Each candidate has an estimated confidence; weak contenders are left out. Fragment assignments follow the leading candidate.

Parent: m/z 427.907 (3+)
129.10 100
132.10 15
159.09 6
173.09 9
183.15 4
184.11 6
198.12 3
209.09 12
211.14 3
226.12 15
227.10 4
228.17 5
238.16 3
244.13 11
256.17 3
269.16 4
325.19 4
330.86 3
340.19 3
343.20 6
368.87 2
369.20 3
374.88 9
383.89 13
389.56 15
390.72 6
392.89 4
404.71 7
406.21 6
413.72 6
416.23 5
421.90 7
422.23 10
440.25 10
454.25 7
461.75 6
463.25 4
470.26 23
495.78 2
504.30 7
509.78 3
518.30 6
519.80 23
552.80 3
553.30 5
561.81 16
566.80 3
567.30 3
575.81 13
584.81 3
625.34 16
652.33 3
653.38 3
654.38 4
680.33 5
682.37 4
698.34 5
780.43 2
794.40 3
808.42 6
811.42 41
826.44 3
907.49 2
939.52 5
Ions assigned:
811.42 y6
519.80 y8++
470.26 y7++
625.34 y5
226.12 b2-H2O
389.56 y9+++
132.10 y1
575.81 b9++
244.13 b2
422.23 precursor-NH3+++
421.90 precursor-H2O+++
343.20 b3
461.75 y7-NH3++
159.09 Imm-W
406.21 y6++
228.17 KV internal
939.52 y7
227.10 b2-NH3
325.19 b3-H2O
269.16 y2
567.30 b9-NH3++
566.80 b9-H2O++
794.40 y6-NH3
Top candidate: DKVKWAREHL
Chance of being right: 0.99
Molecular formula: C58H92N18O15 | Share of listed intensity explained: 44% | Residues the ladder does not order: A6-E8

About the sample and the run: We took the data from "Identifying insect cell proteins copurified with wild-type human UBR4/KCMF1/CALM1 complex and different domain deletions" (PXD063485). The material is from Trichoplusia ni. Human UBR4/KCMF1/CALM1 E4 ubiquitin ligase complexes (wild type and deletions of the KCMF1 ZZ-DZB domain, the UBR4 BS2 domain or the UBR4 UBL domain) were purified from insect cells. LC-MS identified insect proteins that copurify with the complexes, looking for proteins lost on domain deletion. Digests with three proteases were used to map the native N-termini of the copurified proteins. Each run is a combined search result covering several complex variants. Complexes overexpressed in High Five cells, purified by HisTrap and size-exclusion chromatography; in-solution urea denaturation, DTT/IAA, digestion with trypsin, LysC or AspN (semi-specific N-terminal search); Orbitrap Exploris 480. The peptides result from digestion with Asp-N. Fragmentation: HCD; instrument: Orbitrap Exploris 480.